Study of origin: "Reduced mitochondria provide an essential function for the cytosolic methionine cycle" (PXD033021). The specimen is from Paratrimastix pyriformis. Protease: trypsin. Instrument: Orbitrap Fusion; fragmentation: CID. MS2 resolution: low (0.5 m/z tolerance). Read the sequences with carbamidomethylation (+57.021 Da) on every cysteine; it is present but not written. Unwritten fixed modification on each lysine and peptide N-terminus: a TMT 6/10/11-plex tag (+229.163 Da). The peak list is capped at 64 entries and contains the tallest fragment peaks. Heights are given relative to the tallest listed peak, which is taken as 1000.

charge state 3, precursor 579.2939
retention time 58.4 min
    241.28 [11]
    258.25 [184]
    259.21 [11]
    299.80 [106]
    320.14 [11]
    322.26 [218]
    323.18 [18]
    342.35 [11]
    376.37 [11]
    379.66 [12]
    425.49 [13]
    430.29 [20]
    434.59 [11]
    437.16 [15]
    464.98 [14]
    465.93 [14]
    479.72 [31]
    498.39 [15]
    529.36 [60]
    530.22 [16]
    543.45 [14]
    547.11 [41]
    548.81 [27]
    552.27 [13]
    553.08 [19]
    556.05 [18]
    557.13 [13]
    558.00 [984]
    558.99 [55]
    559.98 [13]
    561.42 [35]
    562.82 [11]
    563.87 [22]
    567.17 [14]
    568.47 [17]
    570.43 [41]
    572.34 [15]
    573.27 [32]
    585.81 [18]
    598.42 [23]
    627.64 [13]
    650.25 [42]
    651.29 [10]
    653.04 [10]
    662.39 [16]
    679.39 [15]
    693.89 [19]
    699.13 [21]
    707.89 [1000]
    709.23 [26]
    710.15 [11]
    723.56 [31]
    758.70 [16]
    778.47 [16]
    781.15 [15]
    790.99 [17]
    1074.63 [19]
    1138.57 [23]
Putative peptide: RPDCTVVIEDM(ox)R [0.99]
PTMs: oxidation on M11
Formula: C68[13C]4H123N20[15N]O24S2
Matched intensity: 44%
Cleavages seen: 5 of 11
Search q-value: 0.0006
Order not shown by the fragments: R1-D3, C4-V6, I8-E9, M11-R12
Fragment matches:
322.26,y2
1138.57,y9
598.42,b3
299.80,b3++
479.72,b6++
529.36,b7++
650.25,b9++
707.89,b10++
699.13,b10-H2O++
570.43,a3